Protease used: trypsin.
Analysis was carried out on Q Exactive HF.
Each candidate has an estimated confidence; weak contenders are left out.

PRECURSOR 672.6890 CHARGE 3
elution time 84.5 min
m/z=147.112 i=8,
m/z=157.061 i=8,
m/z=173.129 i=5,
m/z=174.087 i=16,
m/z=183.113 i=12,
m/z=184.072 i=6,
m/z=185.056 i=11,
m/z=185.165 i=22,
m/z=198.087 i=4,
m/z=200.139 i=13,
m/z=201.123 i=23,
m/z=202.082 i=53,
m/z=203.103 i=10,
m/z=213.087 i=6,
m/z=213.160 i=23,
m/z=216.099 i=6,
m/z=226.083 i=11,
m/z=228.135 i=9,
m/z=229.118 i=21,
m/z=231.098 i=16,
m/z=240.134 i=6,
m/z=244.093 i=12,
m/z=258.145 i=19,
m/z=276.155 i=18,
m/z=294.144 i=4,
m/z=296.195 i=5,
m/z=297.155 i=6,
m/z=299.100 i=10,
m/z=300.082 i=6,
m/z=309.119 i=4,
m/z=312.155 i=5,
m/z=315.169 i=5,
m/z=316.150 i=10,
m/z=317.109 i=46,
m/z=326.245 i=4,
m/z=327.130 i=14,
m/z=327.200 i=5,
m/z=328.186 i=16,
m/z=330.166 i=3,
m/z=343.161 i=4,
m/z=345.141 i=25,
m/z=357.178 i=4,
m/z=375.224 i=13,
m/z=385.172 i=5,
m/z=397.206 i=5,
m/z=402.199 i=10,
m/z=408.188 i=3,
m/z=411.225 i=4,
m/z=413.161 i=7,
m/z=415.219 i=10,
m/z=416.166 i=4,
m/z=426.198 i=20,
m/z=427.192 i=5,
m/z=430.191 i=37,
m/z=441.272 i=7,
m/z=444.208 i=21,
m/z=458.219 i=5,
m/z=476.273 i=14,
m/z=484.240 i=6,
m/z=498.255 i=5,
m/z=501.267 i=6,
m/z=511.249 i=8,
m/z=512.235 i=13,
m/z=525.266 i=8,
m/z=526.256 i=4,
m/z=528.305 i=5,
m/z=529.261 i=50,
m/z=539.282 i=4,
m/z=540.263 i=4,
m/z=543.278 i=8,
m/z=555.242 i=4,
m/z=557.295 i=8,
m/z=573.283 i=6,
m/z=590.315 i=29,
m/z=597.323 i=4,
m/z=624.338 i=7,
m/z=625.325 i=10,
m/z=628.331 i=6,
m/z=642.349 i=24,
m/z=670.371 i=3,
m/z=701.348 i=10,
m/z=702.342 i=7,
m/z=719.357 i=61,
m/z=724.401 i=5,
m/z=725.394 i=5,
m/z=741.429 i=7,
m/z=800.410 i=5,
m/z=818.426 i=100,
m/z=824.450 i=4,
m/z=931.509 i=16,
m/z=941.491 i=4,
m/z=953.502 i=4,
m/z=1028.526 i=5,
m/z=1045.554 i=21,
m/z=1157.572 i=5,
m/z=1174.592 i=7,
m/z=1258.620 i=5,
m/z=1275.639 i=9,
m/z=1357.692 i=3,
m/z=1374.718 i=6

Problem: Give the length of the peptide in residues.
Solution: Peptide length = 18 residues.

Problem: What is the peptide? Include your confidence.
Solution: NSDIVIVTENIVENTVEK
Assignment confidence: confident, 99%
Also possible: nothing close

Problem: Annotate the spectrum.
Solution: y1 at 147.112; y2 at 276.155; y3 at 375.224; y4 at 476.273; y5 at 590.315; y6 at 719.357; y7 at 818.426; y8 at 931.509; y9 at 1045.554; y10 at 1174.592; y11 at 1275.639; y12 at 1374.718; b2 at 202.082; b3 at 317.109; b4 at 430.191; b5 at 529.261; b6 at 642.349; y2-18 at 258.145; y5-17 at 573.283; y6-18 at 701.348; y7-18 at 800.410; y9-17 at 1028.526; y10-17 at 1157.572; y11-17 at 1258.620; y12-17 at 1357.692; b2-18 at 184.072; b2-17 at 185.056; b3-18 at 299.100; b3-17 at 300.082; b5-18 at 511.249; b5-17 at 512.235; b6-18 at 624.338; b6-17 at 625.325; b8-18 at 824.450; b9-18 at 953.502; a2 at 174.087; a4 at 402.199; a5 at 501.267; int. VT-28 at 173.129; int. VT-18 at 183.113; int. IV-28 at 185.165; int. NT-18 at 198.087; int. NI-28 at 200.139; int. VT at 201.123; int. TE-28 at 203.103; int. TE-18 at 213.087; int. IV at 213.160; int. NT at 216.099; int. EN-18 at 226.083; int. NI at 228.135; int. DI at 229.118; int. TE at 231.098; int. EN at 244.093; int. NTV-18 at 297.155; int. VTE-18 at 312.155; int. NTV at 315.169; int. SDI at 316.150; int. IVI at 326.245; int. TEN-18 at 327.130; int. NIV at 327.200; int. DIV at 328.186; int. VTE at 330.166; int. VEN at 343.161; int. TEN at 345.141; int. ENI at 357.178; int. SDIV at 415.219; int. DIVI at 441.272; int. VTEN at 444.208